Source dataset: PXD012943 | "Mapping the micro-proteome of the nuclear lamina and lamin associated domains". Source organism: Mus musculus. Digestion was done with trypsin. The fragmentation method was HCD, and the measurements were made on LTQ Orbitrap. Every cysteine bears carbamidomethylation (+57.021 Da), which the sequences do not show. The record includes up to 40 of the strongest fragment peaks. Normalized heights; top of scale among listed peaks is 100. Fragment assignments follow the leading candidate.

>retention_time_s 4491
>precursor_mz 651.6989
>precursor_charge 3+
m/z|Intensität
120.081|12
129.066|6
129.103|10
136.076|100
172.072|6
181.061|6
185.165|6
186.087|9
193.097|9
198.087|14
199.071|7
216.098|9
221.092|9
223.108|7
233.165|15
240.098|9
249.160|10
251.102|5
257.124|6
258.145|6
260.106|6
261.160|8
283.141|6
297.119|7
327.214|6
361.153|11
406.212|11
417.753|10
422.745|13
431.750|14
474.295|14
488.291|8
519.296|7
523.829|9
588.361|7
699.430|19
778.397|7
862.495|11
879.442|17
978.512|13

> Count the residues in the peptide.
16 residues.

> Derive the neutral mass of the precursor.
(m/z − 1.00728) × 3 = 1952.075 Da.

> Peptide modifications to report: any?
No, none to report.

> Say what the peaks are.
406.212  y3 +MQK
519.296  y4 +I
778.397  y6 +CV
879.442  y7 +T
978.512  y8 +V
327.214  b3 +LGR
699.430  b6 +PFK
862.495  b7 +Y
431.750  b7++
488.291  b8++ +I
129.103  y1-H2O
258.145  y2-NH3
422.745  b7-H2O++
260.106  int. CV
361.153  int. VTC
120.081  Imm-F
136.076  Imm-Y

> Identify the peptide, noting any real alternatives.
  LGRPFKYIVTCVIMQK, 99%

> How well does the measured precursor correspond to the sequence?
Taking 651.6986 as the calculated m/z, the error equals +0.5 ppm.

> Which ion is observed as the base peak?
Ion: Imm-Y. m/z: 136.076. Corresponds to the immonium ion of tyrosine.

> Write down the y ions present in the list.
y3, y4, y6, y7 and y8.

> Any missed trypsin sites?
The count is 1, after K6.